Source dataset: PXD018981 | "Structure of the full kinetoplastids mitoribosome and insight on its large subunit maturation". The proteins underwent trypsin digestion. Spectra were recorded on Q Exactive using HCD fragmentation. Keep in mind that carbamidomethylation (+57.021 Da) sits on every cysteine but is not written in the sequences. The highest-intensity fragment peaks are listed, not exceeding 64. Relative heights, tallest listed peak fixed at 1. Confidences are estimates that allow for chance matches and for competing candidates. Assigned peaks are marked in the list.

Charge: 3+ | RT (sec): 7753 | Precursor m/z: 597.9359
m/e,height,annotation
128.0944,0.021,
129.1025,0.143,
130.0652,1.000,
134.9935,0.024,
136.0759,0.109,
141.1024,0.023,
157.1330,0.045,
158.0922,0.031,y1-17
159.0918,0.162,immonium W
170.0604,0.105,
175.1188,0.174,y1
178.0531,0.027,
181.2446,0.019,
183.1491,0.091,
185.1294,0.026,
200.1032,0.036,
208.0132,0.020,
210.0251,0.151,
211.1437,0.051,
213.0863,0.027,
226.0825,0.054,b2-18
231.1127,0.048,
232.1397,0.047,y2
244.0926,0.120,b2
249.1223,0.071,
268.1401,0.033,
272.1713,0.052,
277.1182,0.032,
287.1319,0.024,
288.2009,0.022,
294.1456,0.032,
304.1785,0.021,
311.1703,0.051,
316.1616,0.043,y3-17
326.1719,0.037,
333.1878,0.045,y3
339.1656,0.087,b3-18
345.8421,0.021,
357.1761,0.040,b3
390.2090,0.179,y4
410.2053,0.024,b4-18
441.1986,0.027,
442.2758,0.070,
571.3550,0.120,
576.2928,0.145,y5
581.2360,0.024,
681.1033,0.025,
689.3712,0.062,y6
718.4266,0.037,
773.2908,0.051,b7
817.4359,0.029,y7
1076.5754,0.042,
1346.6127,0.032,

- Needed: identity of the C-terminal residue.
  Arginine, written R.

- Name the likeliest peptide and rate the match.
  1) ENLADDDMAQLWGTGR (confidence 99%)